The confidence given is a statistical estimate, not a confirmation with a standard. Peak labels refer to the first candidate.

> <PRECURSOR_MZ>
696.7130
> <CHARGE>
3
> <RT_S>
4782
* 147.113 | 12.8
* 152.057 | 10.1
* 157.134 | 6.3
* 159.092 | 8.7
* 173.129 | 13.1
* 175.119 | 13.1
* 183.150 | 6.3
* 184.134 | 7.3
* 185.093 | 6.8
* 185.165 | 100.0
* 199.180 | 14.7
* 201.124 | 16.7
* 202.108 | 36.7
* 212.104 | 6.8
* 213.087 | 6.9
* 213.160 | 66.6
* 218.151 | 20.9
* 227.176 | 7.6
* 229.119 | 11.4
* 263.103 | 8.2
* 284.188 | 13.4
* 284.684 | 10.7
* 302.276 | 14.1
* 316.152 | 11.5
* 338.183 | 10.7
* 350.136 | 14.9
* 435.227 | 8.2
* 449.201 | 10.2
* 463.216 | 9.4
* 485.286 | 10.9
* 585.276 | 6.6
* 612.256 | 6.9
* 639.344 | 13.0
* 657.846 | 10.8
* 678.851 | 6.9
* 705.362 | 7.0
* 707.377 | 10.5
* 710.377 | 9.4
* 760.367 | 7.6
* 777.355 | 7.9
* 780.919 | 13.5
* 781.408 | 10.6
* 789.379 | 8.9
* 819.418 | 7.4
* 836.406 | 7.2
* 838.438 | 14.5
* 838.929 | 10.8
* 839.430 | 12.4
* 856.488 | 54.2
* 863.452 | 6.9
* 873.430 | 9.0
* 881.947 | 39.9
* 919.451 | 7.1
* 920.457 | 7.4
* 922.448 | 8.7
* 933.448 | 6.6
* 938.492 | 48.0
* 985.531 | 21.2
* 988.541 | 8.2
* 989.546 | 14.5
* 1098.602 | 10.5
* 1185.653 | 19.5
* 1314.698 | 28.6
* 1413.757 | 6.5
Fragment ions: y1 = 147.11, y2 = 218.15, y8 = 856.49, y9 = 985.53, y10 = 1098.60, y11 = 1185.65, y12 = 1314.70, y12++ = 657.85, y13 = 1413.76, y13++ = 707.38, y14++ = 780.92, y15++ = 838.44, y16++ = 881.95, y17++ = 938.49, b2 = 213.16, y2-NH3 = 201.12, y16-NH3++ = 873.43, a2 = 185.17, internal LL-CO = 199.18, internal LL = 227.18, internal VE = 229.12, internal DF = 263.10, internal LSD = 316.15, internal SDF = 350.14, internal SDFV = 449.20, internal LSDF = 463.22, internal PEKNAV = 639.34
Proposed peptide: VLLSDFVESLEPEKNAVAK
Confidence: 0.99
Mods: none
Chemical formula: C94H154N22O31
Monoisotopic mass: 2087.1150 Da
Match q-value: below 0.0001
Source protein: Dehydroascorbate reductase (DHAR, D7FWB3)
Location: 106-124
Taxon: Ectocarpus siliculosus
Neutral mass: 2087.117 Da
Order not fixed by the main ion series: V1-L2, P12-V17

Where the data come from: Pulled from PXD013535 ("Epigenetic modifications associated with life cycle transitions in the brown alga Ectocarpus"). The sample under study is from Ectocarpus siliculosus. The protease used was trypsin. Setup: Q Exactive HF-X, HCD.